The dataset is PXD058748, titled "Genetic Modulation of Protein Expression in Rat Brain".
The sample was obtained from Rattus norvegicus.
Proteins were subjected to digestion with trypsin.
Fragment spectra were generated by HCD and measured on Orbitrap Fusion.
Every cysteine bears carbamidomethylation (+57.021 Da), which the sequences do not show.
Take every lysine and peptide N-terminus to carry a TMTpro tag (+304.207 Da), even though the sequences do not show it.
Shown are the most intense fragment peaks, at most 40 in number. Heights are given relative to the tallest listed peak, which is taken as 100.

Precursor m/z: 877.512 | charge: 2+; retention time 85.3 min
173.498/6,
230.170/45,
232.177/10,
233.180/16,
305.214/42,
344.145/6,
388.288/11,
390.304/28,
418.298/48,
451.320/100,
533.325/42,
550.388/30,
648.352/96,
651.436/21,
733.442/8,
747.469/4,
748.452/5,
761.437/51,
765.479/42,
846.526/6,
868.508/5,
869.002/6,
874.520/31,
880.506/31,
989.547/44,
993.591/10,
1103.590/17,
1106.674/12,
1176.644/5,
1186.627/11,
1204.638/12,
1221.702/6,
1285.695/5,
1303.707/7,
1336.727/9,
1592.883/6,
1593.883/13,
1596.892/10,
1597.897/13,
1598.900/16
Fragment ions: 451.32 is y1; 550.39 is y2; 651.44 is y3; 765.48 is y4; 880.51 is y5; 993.59 is y6; 1106.67 is y7; 1221.70 is y8; 1336.73 is y9; 418.30 is b1; 533.33 is b2; 648.35 is b3; 761.44 is b4; 874.52 is b5; 989.55 is b6; 1103.59 is b7; 1204.64 is b8; 1303.71 is b9; 747.47 is y4-H2O; 748.45 is y4-NH3; 1186.63 is b8-H2O; 1285.70 is b9-H2O; 390.30 is a1; 733.44 is a4; 846.53 is a5; 1176.64 is a8; 868.51 is p-H2O 2+; 869.00 is p-NH3 2+; 344.15 is internal-DDL; 305.21 is tag ion
Sequence: IDDLIDNTVK (prob. 99%)
Explained intensity: 84%; Bond coverage: 9 of 9; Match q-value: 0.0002; Measured neutral mass: 1753.009 Da